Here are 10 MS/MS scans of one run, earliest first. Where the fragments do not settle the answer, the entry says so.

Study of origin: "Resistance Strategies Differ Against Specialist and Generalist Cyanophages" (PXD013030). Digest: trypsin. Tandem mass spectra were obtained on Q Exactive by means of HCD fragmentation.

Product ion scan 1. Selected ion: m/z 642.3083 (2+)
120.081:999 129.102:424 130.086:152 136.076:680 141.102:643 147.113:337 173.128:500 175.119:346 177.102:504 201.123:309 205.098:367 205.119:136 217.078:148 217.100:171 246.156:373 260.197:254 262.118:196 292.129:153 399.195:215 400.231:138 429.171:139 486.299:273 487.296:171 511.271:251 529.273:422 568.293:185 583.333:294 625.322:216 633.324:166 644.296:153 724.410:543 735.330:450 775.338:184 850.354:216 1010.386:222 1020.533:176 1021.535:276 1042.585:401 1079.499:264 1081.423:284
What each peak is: nothing assigned
Sequence: not identified

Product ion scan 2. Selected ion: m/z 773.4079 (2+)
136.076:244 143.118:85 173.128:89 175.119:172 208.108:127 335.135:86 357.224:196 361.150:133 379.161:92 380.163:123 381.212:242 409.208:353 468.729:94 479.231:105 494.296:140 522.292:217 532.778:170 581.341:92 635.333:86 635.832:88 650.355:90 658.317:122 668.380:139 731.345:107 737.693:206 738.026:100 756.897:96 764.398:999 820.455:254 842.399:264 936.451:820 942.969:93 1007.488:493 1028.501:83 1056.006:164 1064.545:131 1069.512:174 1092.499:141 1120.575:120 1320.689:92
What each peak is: nothing assigned
Sequence: unknown

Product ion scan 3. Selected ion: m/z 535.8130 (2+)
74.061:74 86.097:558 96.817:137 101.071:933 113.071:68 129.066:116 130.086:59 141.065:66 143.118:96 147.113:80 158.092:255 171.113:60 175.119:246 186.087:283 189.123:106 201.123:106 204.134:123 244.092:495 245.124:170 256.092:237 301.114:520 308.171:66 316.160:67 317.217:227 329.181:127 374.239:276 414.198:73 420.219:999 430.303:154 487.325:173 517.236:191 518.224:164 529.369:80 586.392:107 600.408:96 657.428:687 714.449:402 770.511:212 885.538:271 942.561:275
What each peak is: nothing assigned
Sequence: none found

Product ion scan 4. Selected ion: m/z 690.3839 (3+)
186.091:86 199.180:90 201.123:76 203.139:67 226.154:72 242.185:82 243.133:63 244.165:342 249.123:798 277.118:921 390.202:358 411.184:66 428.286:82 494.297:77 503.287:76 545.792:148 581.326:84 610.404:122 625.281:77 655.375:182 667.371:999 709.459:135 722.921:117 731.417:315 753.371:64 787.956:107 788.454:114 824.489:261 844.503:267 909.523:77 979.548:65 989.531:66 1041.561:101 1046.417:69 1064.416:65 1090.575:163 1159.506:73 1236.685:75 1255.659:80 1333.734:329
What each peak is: nothing assigned
Sequence: no reliable match

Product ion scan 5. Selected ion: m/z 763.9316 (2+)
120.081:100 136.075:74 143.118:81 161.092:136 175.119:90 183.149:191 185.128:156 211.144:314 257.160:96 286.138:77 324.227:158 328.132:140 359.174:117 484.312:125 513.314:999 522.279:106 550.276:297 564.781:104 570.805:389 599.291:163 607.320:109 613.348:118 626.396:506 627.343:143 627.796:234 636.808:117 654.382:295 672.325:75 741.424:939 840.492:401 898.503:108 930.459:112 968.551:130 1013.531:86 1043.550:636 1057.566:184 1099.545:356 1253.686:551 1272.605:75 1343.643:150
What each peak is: [(1043.550, "b9"), (1253.686, "b11"), (570.805, "b10 2+"), (324.227, "int(IPL)"), (627.343, "b11 2+"), (161.092, "y2"), (484.312, "y5"), (930.459, "b8"), (607.320, "b5"), (522.279, "b9 2+")]
Sequence: VLEQHPPEIPLIAA (very likely, 90%)

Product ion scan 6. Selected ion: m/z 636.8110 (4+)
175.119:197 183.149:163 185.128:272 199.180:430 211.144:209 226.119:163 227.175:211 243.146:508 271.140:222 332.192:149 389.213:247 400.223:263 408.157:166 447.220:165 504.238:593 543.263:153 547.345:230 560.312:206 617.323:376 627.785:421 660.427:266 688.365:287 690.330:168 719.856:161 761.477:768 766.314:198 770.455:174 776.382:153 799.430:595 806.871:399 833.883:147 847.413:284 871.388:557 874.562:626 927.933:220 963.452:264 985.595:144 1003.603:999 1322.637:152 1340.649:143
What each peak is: nothing assigned
Sequence: unknown
Several fragments fit a peptide of similar m/z: GGGVELTLSSLLK, charge 2, m/z 637.37; its peaks: b4 271.140, y5 547.345, y6 660.427, y7 761.477, y8 874.562, y9 1003.603

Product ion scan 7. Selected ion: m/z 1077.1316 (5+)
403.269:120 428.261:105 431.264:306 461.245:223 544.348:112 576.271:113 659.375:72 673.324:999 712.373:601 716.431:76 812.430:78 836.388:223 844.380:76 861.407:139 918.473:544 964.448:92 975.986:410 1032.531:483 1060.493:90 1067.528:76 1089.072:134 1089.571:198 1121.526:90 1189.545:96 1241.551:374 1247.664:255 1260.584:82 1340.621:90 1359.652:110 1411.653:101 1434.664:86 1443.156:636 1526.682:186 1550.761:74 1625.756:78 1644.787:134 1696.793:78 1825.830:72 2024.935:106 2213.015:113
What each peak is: nothing assigned
Sequence: none found

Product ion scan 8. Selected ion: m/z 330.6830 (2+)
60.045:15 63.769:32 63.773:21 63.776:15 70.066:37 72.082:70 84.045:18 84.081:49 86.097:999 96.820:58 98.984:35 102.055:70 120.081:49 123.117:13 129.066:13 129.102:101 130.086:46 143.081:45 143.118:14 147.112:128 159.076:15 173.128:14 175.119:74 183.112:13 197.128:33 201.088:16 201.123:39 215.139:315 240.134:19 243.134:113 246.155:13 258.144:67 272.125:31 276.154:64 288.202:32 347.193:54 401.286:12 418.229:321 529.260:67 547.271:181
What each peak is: nothing assigned
Sequence: not identified

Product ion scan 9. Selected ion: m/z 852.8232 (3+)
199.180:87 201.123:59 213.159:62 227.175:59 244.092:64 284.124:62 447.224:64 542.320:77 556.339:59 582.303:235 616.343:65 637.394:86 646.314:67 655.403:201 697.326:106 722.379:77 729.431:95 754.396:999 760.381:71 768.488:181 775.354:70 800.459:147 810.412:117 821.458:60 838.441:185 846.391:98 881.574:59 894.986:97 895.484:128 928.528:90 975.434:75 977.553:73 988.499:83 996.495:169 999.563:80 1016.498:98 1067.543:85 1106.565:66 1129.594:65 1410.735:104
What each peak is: nothing assigned
Sequence: no peptide assigned

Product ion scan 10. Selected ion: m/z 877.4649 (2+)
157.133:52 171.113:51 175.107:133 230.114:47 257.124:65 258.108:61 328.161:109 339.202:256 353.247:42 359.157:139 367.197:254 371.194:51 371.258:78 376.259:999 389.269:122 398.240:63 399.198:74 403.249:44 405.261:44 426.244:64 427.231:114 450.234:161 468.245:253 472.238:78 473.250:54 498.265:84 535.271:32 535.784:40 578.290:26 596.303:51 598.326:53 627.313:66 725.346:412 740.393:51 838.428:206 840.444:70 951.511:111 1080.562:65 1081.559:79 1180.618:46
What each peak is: nothing assigned
Sequence: none found